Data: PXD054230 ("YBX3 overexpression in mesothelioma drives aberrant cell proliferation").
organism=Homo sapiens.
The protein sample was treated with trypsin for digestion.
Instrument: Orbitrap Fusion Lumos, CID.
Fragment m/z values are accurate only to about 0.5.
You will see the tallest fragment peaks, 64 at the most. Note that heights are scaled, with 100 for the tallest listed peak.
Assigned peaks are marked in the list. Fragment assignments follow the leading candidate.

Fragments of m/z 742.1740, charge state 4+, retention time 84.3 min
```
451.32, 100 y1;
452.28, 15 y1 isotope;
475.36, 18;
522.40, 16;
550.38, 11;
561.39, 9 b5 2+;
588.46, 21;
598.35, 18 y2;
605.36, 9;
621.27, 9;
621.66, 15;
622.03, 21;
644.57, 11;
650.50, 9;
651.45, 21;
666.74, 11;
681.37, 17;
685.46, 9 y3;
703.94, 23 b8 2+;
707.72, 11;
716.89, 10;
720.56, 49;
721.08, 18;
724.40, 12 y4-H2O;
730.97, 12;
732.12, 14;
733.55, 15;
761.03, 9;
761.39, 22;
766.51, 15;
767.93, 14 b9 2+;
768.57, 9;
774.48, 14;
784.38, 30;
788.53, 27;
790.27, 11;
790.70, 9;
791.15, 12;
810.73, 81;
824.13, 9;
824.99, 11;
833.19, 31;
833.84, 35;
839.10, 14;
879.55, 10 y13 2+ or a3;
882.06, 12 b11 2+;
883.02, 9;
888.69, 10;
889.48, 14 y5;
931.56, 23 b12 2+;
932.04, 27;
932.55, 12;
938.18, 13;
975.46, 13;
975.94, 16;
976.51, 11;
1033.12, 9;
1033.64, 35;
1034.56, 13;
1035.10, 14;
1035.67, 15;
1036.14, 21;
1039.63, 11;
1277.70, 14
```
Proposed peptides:
1. (+304.21)-K(+304.21)LGDVSPTQIDVSQFGSFK(+304.21) - 99%
Mods: a TMTpro tag on the N-terminus, a TMTpro tag on K1 and a TMTpro tag on K19; Chemical formula: C116[13C]21H220N26[15N]6O39; Error: -2.5 ppm; Share of listed intensity explained: 22%; Backbone bonds with an ion: 9 of 18; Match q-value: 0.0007; Taxon: Homo sapiens; Neutral mass: 2964.667 Da